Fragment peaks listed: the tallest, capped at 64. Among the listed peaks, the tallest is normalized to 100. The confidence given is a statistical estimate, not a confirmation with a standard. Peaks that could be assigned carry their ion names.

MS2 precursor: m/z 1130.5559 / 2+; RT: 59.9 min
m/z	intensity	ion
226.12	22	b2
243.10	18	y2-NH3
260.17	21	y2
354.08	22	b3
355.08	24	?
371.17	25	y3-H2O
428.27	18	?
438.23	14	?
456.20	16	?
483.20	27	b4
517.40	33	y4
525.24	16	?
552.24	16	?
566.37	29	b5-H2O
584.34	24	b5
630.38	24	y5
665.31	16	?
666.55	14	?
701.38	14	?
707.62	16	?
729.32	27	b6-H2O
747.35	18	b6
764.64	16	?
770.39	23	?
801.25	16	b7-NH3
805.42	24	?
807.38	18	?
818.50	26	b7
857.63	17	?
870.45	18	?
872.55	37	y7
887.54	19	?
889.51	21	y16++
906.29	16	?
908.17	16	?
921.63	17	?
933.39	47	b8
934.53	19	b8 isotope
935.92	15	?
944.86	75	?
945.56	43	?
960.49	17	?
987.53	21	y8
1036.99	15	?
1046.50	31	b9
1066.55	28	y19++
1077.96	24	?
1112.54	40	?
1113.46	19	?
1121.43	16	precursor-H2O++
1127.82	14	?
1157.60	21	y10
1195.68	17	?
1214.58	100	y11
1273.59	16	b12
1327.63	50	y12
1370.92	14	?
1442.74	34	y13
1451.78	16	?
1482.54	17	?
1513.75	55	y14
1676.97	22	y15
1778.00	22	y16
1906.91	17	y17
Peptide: (+57.02)-APQETYADIGGLDNQIQEIK
Assignment confidence: 75%
Not ruled out: none of these, 25%

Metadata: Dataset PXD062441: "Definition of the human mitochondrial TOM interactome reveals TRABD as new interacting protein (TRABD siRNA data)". The sample was obtained from Homo sapiens. The sample: strain: HEK293 Flp-In T-REx; material: whole cell lysate; medium: SILAC DMEM high glucose with 10% dialyzed FBS; time: 72 h after siRNA transfection; silac mix: TRABD siRNA versus non-targeting siRNA. Digestion of the proteins employed trypsin. Recorded with HCD fragmentation (instrument: Orbitrap Ascend). Fragment masses are of low resolution, good to about 0.5 m/z.